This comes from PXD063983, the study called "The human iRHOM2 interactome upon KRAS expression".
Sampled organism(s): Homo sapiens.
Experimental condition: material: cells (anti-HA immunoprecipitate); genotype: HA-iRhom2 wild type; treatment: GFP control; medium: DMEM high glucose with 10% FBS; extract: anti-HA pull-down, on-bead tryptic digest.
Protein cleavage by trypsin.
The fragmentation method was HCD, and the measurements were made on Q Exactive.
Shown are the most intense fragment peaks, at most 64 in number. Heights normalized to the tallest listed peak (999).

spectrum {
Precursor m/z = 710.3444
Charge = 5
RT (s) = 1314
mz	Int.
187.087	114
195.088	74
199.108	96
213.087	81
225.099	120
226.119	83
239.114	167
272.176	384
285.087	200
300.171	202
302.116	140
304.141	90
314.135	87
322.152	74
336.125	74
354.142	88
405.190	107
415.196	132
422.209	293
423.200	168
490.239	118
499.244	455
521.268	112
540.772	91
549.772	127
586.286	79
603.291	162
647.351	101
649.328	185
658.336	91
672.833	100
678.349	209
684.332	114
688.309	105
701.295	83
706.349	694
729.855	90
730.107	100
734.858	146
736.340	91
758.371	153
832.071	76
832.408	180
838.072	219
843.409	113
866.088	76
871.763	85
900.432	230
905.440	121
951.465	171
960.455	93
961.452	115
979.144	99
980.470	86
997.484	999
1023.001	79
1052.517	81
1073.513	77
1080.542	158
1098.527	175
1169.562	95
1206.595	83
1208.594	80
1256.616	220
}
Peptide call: IWDPTPSHTPAGAATPGRGDTPGHATPGHGGATSSAR selected as M+1
Estimated confidence: 35%
Peak annotations: 997.48 (y11), 706.35 (y8), 499.24 (y11 2+), 272.18 (a2), 422.21 (y9 2+), 900.43 (y10), 1256.62 (y28 2+), 838.07 (y28 3+), 300.17 (b2), 649.33 (y7), 1098.53 (y12), 423.20 (internal-TPSH), 239.11 (internal-HT), 302.12 (internal-WD), 415.20 (b3), 549.77 (y12 2+), 225.10 (internal-SH), 490.24 (y11-H2O 2+), 843.41 (y9), 521.27 (y5), 199.11 (internal-PT), 1169.56 (y13), 540.77 (y12-H2O 2+), 304.14 (internal-PSH-H2O), 314.14 (internal-DPT), 980.47 (y11-NH3), 871.76 (y29 3+), 226.12 (internal-PAG), 213.09 (internal-DP), 322.15 (internal-PSH), 195.09 (internal-GH)